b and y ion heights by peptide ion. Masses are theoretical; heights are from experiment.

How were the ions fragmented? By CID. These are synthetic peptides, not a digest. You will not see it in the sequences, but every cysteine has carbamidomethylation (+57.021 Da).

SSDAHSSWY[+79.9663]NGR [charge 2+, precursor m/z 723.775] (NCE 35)
232.140  2 "y2" / 290.098  3 "b3" / 346.183  7 "y3" / 361.135  1 "b4"
498.194  41 "b5" / 543.711  42 "y8^2+" / 551.187  3 "b9^2+" / 579.230  45 "y9^2+"
585.226  26 "b6" / 589.213  22 "y4" / 608.209  2 "b10^2+" / 636.719  26 "b11^2+"
672.258  8 "b7" / 680.259  7 "y11^2+" / 775.292  26 "y5" / 858.338  8 "b8"
862.324  63 "y6" / 949.356  100 "y7" / 1086.415  16 "y8" / 1101.367  7 "b9"
1157.452  2 "y9" / 1215.410  3 "b10" / 1272.479  4 "y10"

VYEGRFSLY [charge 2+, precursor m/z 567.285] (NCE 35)
182.081  26 "y1" / 263.139  34 "b2" / 295.165  14 "y2" / 382.197  3 "y3"
392.182  9 "b3" / 420.206  3 "b7^2+" / 436.219  9 "y7^2+" / 449.203  5 "b4"
476.748  52 "b8^2+" / 517.751  16 "y8^2+" / 529.266  9 "y4" / 605.304  10 "b5"
685.367  2 "y5" / 742.388  30 "y6" / 752.373  6 "b6" / 839.405  20 "b7"
871.431  100 "y7" / 952.489  78 "b8" / 1034.494  5 "y8"

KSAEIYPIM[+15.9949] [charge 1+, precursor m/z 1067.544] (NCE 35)
376.190  12 "y3" / 416.214  2 "b4" / 529.298  9 "b5" / 539.253  20 "y4"
652.337  2 "y5" / 692.361  100 "b6" / 789.414  5 "b7" / 852.417  1 "y7"
902.498  47 "b8" / 939.449  2 "y8"

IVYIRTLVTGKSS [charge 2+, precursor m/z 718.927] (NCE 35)
213.160  2 "b2" / 289.661  2 "y6^2+" / 321.177  3 "y3" / 373.732  5 "b6^2+"
376.223  6 "b3" / 378.198  6 "y4" / 479.246  18 "y5" / 479.808  4 "b8^2+"
489.307  4 "b4" / 531.319  3 "y10^2+" / 578.314  9 "y6" / 612.851  100 "y11^2+"
622.890  7 "b11^2+" / 645.408  13 "b5" / 662.385  16 "y12^2+" / 666.406  88 "b12^2+"
691.398  17 "y7" / 746.456  7 "b6" / 792.446  4 "y8" / 859.540  29 "b7"
948.547  8 "y9" / 958.608  81 "b8" / 1059.656  36 "b9" / 1061.631  7 "y10"
1116.678  26 "b10" / 1224.695  13 "y11" / 1244.772  9 "b11"

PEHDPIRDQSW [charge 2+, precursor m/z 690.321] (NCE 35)
205.097  1 "y1" / 227.103  1 "b2" / 292.129  3 "y2" / 346.162  2 "y5^2+"
364.162  7 "b3" / 402.704  3 "y6^2+" / 420.188  2 "y3" / 479.188  46 "b4"
480.730  8 "b8^2+" / 544.760  12 "b9^2+" / 576.241  1 "b5" / 577.273  59 "y9^2+"
588.276  33 "b10^2+" / 641.794  3 "y10^2+" / 845.426  5 "b7" / 901.453  100 "y7"
960.453  10 "b8" / 1016.480  17 "y8" / 1088.512  5 "b9" / 1153.538  6 "y9"
1175.544  1 "b10"